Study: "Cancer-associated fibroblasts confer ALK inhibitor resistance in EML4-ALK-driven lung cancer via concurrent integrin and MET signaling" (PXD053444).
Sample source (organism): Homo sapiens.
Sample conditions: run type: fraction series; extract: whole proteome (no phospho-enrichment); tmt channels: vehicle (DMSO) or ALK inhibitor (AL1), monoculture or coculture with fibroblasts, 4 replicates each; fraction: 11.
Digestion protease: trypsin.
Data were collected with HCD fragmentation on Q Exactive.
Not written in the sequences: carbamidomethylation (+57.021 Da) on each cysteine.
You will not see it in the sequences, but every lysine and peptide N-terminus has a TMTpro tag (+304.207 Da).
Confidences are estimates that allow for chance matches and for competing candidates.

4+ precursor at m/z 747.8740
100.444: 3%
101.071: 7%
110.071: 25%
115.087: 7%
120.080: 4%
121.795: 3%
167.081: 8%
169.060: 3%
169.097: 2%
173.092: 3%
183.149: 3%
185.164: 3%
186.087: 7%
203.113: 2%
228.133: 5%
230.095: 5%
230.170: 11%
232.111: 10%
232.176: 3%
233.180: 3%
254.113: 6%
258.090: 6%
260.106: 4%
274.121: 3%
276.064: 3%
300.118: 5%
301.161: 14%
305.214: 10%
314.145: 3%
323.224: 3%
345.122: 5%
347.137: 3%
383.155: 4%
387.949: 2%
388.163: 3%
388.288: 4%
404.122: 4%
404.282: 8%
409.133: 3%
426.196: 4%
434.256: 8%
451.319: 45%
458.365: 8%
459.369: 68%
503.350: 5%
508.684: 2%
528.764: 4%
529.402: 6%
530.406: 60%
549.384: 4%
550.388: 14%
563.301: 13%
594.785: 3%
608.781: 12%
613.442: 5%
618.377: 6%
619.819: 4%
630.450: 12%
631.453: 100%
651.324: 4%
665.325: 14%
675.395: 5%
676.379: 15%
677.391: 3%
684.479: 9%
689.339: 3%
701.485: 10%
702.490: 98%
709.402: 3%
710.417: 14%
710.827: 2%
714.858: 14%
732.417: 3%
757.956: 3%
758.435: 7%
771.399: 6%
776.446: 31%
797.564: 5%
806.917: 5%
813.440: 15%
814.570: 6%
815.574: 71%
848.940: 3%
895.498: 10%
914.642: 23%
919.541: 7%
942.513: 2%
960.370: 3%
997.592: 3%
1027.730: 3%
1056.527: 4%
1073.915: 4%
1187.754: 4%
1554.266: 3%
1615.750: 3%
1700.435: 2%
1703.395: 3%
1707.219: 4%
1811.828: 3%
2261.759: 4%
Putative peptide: VVDGTPCSPDSTSVCVQGQCVK (highly likely, 90%)
Modified residues: only the fixed ones; Formula: C111[13C]14H208N30[15N]4O43S3; Share of listed intensity explained: 16%; Backbone bonds with an ion: 9 of 21; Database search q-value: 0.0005; Organism: Homo sapiens; Residues the ladder does not order: P6-Q17, G18-Q19
Annotated peaks: 101.071 [imm Q], 305.214 [intact tag], 404.282 [b1], 451.319 [y1], 503.350 [b2], 550.388 [y2], 618.377 [b3], 675.395 [b4], 710.417 [y3], 758.435 [b5-H2O], 776.446 [b5], 895.498 [y5]